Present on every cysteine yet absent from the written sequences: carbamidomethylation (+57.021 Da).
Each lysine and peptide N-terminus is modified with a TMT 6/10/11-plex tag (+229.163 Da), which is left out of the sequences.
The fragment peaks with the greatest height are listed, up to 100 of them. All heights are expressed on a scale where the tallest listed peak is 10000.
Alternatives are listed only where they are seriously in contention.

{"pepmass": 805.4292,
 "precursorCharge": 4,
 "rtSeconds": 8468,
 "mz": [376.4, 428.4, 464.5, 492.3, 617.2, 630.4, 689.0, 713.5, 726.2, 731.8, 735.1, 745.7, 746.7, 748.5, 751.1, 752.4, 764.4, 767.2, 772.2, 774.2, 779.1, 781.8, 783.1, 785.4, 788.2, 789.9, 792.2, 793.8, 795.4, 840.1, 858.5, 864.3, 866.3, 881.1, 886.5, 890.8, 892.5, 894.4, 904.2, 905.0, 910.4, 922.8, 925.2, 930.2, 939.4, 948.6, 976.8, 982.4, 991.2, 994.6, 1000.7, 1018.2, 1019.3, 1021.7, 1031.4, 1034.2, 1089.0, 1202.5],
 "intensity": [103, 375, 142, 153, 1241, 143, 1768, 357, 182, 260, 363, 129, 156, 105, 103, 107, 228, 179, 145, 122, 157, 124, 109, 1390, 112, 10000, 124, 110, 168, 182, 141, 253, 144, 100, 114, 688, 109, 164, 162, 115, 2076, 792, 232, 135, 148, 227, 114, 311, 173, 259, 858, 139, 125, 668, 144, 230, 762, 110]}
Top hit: M(ox)DPLNNINVDKDKPYLYCFR (fairly high)
Mods: oxidation on M1; Elemental formula: C136[13C]12H231N32[15N]3O40S2; Precursor mass error: +0.1 ppm; Bond coverage: 4 of 19; Taxon: Homo sapiens; Stretches of unproven order: M1-I7, N8-V9, K11-D12, K13-R20
Assigned peaks: 617.2 y10+++; 922.8 b12++; 982.4 y11++; 1000.7 y7-H2O; 1089.0 y13++

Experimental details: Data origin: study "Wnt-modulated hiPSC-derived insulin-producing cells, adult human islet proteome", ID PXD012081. Taxonomy: Homo sapiens. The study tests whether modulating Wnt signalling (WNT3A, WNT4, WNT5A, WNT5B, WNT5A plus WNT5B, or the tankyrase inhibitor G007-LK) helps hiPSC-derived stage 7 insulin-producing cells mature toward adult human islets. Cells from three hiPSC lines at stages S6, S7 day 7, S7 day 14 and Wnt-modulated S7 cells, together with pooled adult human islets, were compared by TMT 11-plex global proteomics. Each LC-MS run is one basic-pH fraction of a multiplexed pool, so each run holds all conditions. The sample: run type: fraction series; material: hiPSC-derived pancreatic endocrine cells and adult pancreatic islets (mixed in TMT pool); extract: basic pH reversed-phase peptide fraction. Proteins were cut into peptides with trypsin. The spectra come from Orbitrap Fusion, and fragmentation was by CID. Fragment m/z values are accurate only to about 0.5.